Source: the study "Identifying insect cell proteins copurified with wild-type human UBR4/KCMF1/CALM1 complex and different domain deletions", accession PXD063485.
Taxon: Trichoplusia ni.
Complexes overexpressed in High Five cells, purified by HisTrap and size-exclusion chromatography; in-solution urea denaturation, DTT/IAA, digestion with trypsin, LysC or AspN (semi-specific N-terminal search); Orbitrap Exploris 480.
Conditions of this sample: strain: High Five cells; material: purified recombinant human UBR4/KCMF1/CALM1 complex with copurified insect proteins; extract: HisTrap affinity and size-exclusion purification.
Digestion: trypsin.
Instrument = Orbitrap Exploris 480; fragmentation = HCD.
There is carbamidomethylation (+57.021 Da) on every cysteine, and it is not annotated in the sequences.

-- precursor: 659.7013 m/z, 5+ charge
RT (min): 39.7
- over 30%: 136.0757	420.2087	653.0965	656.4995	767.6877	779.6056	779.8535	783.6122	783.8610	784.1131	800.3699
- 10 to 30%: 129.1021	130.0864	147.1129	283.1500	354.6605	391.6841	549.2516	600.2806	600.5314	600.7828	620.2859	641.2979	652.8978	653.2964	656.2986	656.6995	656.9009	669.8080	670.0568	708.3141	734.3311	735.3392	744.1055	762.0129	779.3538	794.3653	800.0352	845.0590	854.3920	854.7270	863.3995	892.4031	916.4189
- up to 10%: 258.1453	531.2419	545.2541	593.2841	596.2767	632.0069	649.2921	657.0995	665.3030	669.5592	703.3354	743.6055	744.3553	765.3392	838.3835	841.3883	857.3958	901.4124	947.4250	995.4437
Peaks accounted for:
129.1021: y1-H2O
130.0864: y1-NH3
136.0757: immonium Y
147.1129: y1
258.1453: y2-H2O
354.6605: b5^2+
420.2087: y4
531.2419: y5-H2O
545.2541: CRLD internal
549.2516: y5
593.2841: b4
620.2859: y6
656.2986: p-NH3^5+
656.4995: p-NH3^5+ isotope
656.6995: p-NH3^5+ 2nd isotope
656.9009: p-NH3^5+ 3rd isotope
708.3141: b5
734.3311: y7
735.3392: y18^3+
765.3392: b6
767.6877: y19^3+
800.0352: b19^3+
800.3699: b19^3+ isotope
854.3920: b20^3+
854.7270: b20^3+ isotope
892.4031: b21^3+
901.4124: y23^3+
Sequence: YCRLDGQTPHEDRNRQIEEYNAEGSEK
Reliability: very likely
Share of listed intensity explained: 51% | Backbone bonds with an ion: 11 of 26 | Observed mass: 3293.470 Da | Stretches of unproven order: Y1-L4, Q7-T8, H10-E19, G24-E26